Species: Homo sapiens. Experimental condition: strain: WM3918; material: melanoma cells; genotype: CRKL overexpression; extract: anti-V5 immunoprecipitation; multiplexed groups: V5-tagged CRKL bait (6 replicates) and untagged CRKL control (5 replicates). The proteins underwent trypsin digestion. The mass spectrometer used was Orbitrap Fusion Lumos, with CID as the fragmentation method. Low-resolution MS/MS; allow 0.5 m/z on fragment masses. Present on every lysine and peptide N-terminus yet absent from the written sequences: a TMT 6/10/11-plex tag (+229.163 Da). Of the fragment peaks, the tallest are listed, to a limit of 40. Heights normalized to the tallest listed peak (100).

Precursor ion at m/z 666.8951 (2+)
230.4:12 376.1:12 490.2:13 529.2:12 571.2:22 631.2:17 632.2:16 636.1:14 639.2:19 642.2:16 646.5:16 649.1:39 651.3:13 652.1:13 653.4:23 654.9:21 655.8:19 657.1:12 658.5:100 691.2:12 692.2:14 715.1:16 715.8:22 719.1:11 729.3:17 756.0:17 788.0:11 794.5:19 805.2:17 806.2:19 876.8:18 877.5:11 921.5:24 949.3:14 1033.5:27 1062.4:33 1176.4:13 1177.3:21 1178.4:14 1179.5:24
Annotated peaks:
* 529.2 = y5
* 642.2 = y6 +I
* 805.2 = y7 +Y
* 691.2 = b4
Suggested sequence: ANLYISGLPR 0.50
Observed mass: 1331.776 Da